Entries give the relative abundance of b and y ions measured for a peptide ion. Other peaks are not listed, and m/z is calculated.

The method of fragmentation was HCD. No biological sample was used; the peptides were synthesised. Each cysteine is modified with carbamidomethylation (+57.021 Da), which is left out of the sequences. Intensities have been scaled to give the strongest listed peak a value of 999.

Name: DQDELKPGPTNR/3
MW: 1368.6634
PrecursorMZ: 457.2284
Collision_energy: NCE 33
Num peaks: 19
175.119 44 y1
244.093 79 b2
244.135 50 y4^2+
289.162 16 y2
321.172 142 y6^2+
359.120 19 b3
385.219 113 y7^2+
390.210 51 y3
441.761 13 y8^2+
487.262 84 y4
488.162 7 b4
490.738 2 b9^2+
506.283 17 y9^2+
544.284 155 y5
563.796 43 y10^2+
601.246 2 b5
641.337 999 y6
769.432 51 y7
882.516 15 y8

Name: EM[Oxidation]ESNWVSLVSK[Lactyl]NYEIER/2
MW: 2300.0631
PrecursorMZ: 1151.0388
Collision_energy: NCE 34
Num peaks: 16
175.119 322 y1
277.085 149 b2
304.162 69 y2
406.128 88 b3
417.246 110 y3
546.288 70 y4
709.352 88 y5
793.282 92 b6
823.394 173 y6
1023.511 105 y7
1110.543 745 y8
1209.611 328 y9
1322.695 260 y10
1409.727 999 y11
1508.796 356 y12
1694.875 93 y13

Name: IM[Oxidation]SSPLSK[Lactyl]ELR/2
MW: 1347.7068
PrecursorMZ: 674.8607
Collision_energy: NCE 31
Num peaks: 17
175.119 902 y1
261.127 657 b2
288.203 87 y2
348.159 196 b3
417.246 38 y3
435.191 96 b4
457.769 137 y7^2+
466.742 7 b8^2+
501.285 127 y8^2+
704.394 226 y5
817.478 33 y6
914.531 811 y7
932.476 8 b8
1001.563 279 y8
1061.518 4 b9
1088.595 999 y9
1235.630 48 y10